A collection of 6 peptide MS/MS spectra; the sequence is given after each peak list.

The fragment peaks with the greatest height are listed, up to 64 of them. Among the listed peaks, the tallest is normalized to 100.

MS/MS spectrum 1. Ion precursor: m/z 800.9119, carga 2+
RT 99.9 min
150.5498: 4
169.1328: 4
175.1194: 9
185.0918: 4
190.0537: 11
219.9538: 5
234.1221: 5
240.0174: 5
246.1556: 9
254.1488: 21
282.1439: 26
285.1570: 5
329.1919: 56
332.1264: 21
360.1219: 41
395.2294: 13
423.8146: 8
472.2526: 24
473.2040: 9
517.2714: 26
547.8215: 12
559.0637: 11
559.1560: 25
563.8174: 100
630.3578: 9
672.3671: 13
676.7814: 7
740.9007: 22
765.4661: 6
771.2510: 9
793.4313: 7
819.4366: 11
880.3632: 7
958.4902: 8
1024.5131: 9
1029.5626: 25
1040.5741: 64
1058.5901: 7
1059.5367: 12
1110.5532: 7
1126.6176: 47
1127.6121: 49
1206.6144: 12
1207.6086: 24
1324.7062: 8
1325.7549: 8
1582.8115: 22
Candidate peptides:
* [Acetyl]-M[Oxidation]SPTPPLFSLPEAR | fairly high
Theoretical neutral mass: 1599.7967 Da
Cleavages seen: 8 of 13
Identified fragments: 175.12 y1 +R | 246.16 y2 +A | 472.25 y4 +PE | 672.37 y6 +SL | 819.44 y7 +F | 1029.56 y9 +PL | 1126.62 y10 +P | 563.82 y10^2 | 190.05 b1 +[Acetyl]-M[Oxidation] | 1127.61 y10 13C

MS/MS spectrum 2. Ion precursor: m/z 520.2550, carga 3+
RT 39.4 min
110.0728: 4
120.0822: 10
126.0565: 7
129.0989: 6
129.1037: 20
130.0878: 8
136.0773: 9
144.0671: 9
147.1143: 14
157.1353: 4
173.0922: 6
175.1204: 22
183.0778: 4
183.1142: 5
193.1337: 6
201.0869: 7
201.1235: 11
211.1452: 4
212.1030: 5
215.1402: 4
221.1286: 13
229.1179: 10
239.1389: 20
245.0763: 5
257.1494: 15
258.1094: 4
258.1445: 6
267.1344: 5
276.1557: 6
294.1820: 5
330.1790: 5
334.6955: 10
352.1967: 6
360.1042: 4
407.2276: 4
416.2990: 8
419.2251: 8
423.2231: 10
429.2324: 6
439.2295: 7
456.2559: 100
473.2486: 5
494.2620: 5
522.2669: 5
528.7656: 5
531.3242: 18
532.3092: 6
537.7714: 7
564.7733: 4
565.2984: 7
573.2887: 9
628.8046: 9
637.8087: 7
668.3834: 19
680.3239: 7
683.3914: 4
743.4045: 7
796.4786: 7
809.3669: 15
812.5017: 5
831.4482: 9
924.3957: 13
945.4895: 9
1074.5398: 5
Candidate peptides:
* [Acetyl]-ELEAENYHDIKR | high
Theoretical neutral mass: 1557.7423 Da
Cleavages seen: 9 of 11
Identified fragments: 175.12 y1 +R | 416.30 y3 +IK | 531.32 y4 +D | 668.38 y5 +H | 334.70 y5^2 | 831.45 y6 +Y | 945.49 y7 +N | 473.25 y7^2 | 1074.54 y8 +E | 537.77 y8^2 | 573.29 y9^2 +A | 637.81 y10^2 +E | 528.77 y8-H2O^2 | 564.77 y9-NH3^2 | 628.80 y10-H2O^2 | 267.13 b2-H2O | 144.07 a1 | 257.15 a2 | 110.07 immonium H | 136.08 immonium Y

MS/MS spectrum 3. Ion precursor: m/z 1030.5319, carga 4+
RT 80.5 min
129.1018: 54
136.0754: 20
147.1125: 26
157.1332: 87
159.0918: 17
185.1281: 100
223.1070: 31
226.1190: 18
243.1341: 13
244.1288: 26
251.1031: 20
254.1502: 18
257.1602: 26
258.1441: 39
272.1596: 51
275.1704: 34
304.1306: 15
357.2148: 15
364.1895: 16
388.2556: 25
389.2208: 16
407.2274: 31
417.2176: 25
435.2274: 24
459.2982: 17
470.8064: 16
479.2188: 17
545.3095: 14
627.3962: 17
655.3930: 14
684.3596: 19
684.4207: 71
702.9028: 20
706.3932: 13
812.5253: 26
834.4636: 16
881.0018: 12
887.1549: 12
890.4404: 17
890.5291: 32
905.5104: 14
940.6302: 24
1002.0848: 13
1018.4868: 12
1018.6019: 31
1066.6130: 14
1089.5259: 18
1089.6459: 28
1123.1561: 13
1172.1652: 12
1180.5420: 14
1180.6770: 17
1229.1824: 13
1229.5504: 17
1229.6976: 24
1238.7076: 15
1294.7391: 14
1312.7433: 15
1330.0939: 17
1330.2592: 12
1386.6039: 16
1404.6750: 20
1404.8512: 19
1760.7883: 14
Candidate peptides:
* LASYLDKVQALEEANNDLENKIQDWYDKKGPAAIQK | fairly high
Theoretical neutral mass: 4118.0960 Da
Cleavages seen: 9 of 35
Identified fragments: 147.11 y1 +K | 275.17 y2 +Q | 388.26 y3 +I | 459.30 y4 +A | 470.81 y9^2 | 185.13 b2 +LA | 272.16 b3 +S | 435.23 b4 +Y | 545.31 b10^2 | 129.10 y1-H2O | 258.14 y2-NH3 | 257.16 y5-NH3^2 | 254.15 b3-H2O | 417.22 b4-H2O | 157.13 a2 | 407.23 a4 | 226.12 int(GPA) | 357.21 int(LDK) | 364.19 int(SYL) | 136.08 immonium Y | 159.09 immonium W

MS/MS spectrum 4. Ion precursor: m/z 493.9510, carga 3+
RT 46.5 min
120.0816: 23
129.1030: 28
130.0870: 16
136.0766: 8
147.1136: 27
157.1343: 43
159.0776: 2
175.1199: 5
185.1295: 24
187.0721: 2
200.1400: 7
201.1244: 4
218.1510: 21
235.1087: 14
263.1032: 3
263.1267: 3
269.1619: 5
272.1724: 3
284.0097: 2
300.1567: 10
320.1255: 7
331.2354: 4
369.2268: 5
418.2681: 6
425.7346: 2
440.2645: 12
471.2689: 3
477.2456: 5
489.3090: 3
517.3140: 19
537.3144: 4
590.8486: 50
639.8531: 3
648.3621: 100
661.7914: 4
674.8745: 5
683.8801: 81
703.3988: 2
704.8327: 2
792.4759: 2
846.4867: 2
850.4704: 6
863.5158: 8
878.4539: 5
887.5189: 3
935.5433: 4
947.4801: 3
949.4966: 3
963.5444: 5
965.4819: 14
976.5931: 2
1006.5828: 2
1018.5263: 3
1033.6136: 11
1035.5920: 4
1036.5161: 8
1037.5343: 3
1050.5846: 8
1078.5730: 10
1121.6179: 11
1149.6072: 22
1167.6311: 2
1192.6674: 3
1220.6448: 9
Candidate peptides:
* LADFGLARAFSLAK | high
Theoretical neutral mass: 1478.8245 Da
Cleavages seen: 11 of 13
Identified fragments: 147.11 y1 +K | 218.15 y2 +A | 331.24 y3 +L | 418.27 y4 +S | 792.48 y7 +RAF | 863.52 y8 +A | 976.59 y9 +L | 1033.61 y10 +G | 517.31 y10^2 | 590.85 y11^2 +F | 648.36 y12^2 +D | 683.88 y13^2 +A | 185.13 b2 +LA | 300.16 b3 +D | 1149.61 b11 | 129.10 y1-H2O | 130.09 y1-NH3 | 200.14 y2-H2O | 201.12 y2-NH3 | 846.49 y8-NH3 | 639.85 y12-NH3^2 | 674.87 y13-H2O^2 | 157.13 a2 | 1121.62 a11 | 159.08 int(AD-CO) | 187.07 int(AD) | 235.11 int(FS) | 263.10 int(DF) | 320.13 int(DFG) | 120.08 immonium F

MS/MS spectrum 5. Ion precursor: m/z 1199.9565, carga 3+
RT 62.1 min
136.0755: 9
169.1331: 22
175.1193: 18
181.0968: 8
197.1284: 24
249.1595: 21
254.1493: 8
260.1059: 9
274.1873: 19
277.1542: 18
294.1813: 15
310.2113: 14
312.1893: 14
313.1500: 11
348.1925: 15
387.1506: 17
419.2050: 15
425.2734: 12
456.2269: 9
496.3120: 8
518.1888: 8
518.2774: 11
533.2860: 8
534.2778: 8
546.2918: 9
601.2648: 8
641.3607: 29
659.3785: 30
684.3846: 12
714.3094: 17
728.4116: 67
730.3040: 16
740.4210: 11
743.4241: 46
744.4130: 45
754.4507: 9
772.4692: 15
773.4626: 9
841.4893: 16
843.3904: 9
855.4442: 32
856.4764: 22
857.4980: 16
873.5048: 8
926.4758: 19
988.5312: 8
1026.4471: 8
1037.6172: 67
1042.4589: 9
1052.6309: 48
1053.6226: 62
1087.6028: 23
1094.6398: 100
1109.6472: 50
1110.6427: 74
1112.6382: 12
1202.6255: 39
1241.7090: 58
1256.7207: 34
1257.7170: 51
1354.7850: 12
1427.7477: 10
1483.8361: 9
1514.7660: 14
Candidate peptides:
* YIAPTILTDVDPQSPVMQ[Deamidated]EEIFGPVLPIVC[Carbamidomethyl]VR | fairly high
* YIAPTILTDVDPQSPVMQEEIFGPVLPIVC[Carbamidomethyl]VR selected as M+1 | very low
The 1 Da shift has two readings: isotope or deamidation.
Theoretical neutral mass: 3596.8510 Da
Cleavages seen: 18 of 31
Identified fragments under the best match: 175.12 y1 +R | 274.19 y2 +V | 533.29 y4 +VC[Carbamidomethyl] | 743.42 y6 +PI | 1052.63 y9 +PVL | 1109.65 y10 +G | 1256.72 y11 +F | 277.15 b2 +YI | 348.19 b3 +A | 546.29 b5 +PT | 659.38 b6 +I | 772.47 b7 +L | 873.50 b8 +T | 988.53 b9 +D | 1087.60 b10 +V | 1202.63 b11 +D | 1427.75 b13 +PQ | 1514.77 b14 +S | 641.36 b6-H2O | 754.45 b7-H2O | 249.16 a2 | 254.15 int(GPV) | 294.18 int(PTI-H2O) | 310.21 int(PVL) | 312.19 int(PTI) | 313.15 int(PQS) | 425.27 int(PTIL) | 136.08 immonium Y | 1257.72 y11 13C

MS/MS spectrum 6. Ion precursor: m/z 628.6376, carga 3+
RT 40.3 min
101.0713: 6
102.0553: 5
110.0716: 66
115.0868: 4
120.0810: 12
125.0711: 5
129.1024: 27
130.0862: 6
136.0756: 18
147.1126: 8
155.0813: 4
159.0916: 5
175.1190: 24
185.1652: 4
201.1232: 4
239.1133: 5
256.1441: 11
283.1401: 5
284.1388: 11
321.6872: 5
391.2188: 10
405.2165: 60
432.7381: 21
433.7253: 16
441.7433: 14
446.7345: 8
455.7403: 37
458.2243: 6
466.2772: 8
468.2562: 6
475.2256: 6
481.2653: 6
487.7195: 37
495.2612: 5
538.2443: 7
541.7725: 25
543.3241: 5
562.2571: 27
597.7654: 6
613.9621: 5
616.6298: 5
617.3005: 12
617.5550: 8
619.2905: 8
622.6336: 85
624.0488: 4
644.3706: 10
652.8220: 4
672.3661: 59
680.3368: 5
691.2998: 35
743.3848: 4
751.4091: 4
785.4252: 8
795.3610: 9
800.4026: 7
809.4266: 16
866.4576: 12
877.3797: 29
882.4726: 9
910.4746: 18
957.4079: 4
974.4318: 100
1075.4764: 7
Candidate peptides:
* RVLSSEHTPWESGNER | high
Theoretical neutral mass: 1882.8922 Da
Cleavages seen: 9 of 15
Identified fragments: 175.12 y1 +R | 475.23 y4 +GNE | 562.26 y5 +S | 691.30 y6 +E | 877.38 y7 +W | 974.43 y8 +P | 487.72 y8^2 | 1075.48 y9 +T | 538.24 y9^2 | 543.32 b5 | 672.37 b6 +E | 809.43 b7 +H | 405.22 b7^2 | 910.47 b8 +T | 455.74 b8^2 | 957.41 y8-NH3 | 597.77 y10-H2O^2 | 120.08 b2-NH3^2 | 446.73 b8-H2O^2 | 495.26 b9-H2O^2 | 652.82 b11-H2O^2 | 644.37 a6 | 882.47 a8 | 622.63 p-H2O^3 | 201.12 int(LS) | 239.11 int(HT) | 256.14 int(PW-CO) | 284.14 int(PW) | 102.06 immonium E | 110.07 immonium H | 159.09 immonium W

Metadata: The sample was obtained from Homo sapiens. Enzyme used for proteolysis: trypsin. The fragments were produced by HCD.